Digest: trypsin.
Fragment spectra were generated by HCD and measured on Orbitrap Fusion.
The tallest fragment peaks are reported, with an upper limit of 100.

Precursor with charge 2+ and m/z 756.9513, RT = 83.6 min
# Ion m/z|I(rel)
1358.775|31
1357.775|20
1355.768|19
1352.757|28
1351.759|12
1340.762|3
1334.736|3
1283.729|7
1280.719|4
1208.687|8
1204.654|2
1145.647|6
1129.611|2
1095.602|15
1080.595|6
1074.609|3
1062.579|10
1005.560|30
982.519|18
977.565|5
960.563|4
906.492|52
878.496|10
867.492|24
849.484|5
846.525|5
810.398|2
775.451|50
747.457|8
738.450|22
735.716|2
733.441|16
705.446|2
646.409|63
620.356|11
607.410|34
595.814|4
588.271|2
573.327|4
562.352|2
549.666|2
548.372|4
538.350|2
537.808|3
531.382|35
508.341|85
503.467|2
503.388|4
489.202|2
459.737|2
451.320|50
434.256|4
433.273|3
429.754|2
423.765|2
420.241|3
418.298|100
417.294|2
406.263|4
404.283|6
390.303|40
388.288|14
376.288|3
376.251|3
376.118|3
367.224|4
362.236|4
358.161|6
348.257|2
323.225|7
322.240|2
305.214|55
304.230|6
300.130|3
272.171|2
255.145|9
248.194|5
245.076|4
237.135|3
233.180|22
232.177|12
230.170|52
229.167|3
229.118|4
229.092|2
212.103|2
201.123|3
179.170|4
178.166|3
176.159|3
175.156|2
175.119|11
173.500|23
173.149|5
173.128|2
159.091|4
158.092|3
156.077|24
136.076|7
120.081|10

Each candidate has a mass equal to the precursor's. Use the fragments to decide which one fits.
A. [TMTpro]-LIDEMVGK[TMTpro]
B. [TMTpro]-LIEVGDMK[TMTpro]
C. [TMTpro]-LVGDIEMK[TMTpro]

A, i.e. [TMTpro]-LIDEMVGK[TMTpro]. Compare the matched b and y ions: 14 for A, 6 for B and 4 for C.

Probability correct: 99%
Marked peaks:
- 201.123: internal ID-CO
- 229.118: internal ID
- 245.076: internal DE
- 305.214: intact tag
- 358.161: internal IDE
- 376.118: internal DEM
- 390.303: a(1)
- 418.298: b(1)
- 451.320: y(1)
- 489.202: internal IDEM
- 503.388: a(2)
- 508.341: y(2)
- 531.382: b(2)
- 607.410: y(3)
- 646.409: b(3)
- 738.450: y(4)
- 747.457: a(4)
- 775.451: b(4)
- 849.484: y(5)-H2O
- 867.492: y(5)
- 878.496: a(5)
- 906.492: b(5)
- 977.565: a(6)
- 982.519: y(6)
- 1005.560: b(6)
- 1062.579: b(7)
- 1095.602: y(7)